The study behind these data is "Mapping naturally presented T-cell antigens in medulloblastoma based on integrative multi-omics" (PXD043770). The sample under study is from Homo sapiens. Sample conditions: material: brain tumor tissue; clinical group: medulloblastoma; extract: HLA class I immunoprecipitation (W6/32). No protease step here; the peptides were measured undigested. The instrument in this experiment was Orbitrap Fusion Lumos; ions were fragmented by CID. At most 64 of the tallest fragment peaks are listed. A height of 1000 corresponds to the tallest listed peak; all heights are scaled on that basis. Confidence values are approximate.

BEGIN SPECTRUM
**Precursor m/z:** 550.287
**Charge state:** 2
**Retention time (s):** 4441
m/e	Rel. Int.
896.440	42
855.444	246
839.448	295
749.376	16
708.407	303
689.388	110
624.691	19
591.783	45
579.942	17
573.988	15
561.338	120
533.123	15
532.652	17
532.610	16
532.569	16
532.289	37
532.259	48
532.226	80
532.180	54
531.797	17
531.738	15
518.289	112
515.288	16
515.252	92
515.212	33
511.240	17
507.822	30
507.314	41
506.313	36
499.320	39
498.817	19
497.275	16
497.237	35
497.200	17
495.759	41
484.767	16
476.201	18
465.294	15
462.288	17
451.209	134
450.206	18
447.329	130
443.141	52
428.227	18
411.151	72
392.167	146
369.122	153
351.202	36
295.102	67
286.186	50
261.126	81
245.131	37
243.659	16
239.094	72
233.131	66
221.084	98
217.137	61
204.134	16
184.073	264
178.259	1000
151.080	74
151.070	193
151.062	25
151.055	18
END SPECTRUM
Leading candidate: MIM(+15.99)FPLFGK, highly likely, 90%; M(+15.99)IMFPLFGK, less likely, 10%
Mods: oxidation on M3
Calculated monoisotopic mass: 1098.5606 Da
Matched intensity: 23%
Cleavages seen: 6 of 8
Protein match: Interphotoreceptor matrix proteoglycan 2 (IMPG2, Q9BZV3)
Location: 1-9
Taxon: Homo sapiens
Order not fixed by the main ion series: P5-L6, G8-K9
What each peak is, taking the likeliest candidate: y2 (204.13), a2 (217.14), b2 (245.13), y3 (351.20), b3 (392.17), y7 2+ (428.23), y8 2+ (484.77), parent-CH4SO 2+ (518.29), y5 (561.34), y6 (708.41), b6 (749.38), y7 (855.44), b7 (896.44)